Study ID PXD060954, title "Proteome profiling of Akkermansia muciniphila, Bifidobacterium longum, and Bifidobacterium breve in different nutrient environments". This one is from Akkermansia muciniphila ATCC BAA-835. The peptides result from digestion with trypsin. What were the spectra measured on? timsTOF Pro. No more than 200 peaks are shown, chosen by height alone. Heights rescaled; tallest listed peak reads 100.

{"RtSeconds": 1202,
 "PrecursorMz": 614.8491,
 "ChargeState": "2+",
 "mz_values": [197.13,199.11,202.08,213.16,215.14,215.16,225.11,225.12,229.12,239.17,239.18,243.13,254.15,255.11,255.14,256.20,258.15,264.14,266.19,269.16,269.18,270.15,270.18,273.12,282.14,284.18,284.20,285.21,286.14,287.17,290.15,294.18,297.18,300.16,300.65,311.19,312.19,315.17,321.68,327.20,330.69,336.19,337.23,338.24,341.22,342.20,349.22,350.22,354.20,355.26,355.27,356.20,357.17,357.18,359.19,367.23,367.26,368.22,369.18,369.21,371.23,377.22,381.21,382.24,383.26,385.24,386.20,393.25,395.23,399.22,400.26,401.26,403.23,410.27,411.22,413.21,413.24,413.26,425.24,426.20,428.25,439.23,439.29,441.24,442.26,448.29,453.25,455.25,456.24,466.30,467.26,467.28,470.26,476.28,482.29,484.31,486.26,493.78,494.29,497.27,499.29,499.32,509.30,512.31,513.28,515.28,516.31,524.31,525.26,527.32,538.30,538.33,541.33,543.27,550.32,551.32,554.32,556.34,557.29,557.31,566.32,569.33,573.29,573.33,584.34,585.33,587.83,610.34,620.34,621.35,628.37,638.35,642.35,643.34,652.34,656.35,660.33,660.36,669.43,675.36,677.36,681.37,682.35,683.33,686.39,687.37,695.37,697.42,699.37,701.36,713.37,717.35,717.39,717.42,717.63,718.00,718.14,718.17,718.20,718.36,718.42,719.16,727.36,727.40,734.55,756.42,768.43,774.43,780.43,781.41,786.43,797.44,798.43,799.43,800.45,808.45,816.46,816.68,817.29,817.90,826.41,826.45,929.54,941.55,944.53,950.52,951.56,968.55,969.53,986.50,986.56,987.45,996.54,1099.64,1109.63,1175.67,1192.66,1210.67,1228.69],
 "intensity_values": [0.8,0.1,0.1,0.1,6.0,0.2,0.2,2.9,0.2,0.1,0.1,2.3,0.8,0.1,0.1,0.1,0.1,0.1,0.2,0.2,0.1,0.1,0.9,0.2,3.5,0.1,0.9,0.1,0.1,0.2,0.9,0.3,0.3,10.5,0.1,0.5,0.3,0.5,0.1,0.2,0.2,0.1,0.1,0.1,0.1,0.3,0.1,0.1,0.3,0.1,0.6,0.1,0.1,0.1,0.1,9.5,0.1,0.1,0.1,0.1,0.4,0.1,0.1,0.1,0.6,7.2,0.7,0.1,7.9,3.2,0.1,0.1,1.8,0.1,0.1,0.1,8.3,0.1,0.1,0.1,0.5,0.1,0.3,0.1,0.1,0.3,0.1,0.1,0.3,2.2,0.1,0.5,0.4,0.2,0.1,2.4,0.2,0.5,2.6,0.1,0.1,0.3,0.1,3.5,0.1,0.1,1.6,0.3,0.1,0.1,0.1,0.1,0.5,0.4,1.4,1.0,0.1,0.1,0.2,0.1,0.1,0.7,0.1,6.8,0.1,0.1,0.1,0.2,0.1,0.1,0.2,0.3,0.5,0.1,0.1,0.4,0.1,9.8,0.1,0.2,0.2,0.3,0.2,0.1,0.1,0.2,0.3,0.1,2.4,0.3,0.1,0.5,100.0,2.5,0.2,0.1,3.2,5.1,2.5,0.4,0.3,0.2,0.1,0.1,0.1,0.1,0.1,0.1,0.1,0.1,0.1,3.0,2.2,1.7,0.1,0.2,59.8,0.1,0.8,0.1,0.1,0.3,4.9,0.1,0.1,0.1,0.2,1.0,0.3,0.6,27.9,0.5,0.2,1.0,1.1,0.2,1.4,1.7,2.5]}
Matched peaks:
mz,ion
290.15,y(2) +DR
403.23,y(3) +L
516.31,y(4) +L
573.33,y(5) +G
660.36,y(6) +S
717.39,y(7) +G
816.46,y(8) +V
929.54,y(9) +L
986.56,y(10) +G
493.78,y(10) 2+
1099.64,y(11) +I
243.13,b(2) +EI
300.16,b(3) +G
413.24,b(4) +L
512.31,b(5) +V
569.33,b(6) +G
713.37,b(8) +SG
273.12,y(2)-NH3
386.20,y(3)-NH3
499.29,y(4)-NH3
642.35,y(6)-H2O
643.34,y(6)-NH3
321.68,y(6)-H2O 2+
699.37,y(7)-H2O
968.55,y(10)-H2O
969.53,y(10)-NH3
225.12,b(2)-H2O
282.14,b(3)-H2O
395.23,b(4)-H2O
494.29,b(5)-H2O
638.35,b(7)-H2O
695.37,b(8)-H2O
808.45,b(9)-H2O
215.14,a(2)
385.24,a(4)
484.31,a(5)
541.33,a(6)
1228.69,precursor
202.08,internal GSG
213.16,internal LV
229.12,internal LD
258.15,internal SGL
270.18,internal GLV
284.20,internal IGL
315.17,internal GSGL
327.20,internal GLVG
342.20,internal LLD
371.23,internal SGLL
383.26,internal IGLV
399.22,internal GLLD
Likeliest peptide: EIGLVGSGLLDR
Conf.: 99%
Modified residues: none; Matched intensity: 82%; Backbone bonds with an ion: 10 of 11; From protein: N-acetylglucosamine-6-phosphate deacetylase (Amuc_0948, B2UQP5); Organism: Akkermansia muciniphila; Precursor neutral mass: 1227.684 Da; Stretches of unproven order: D11-R12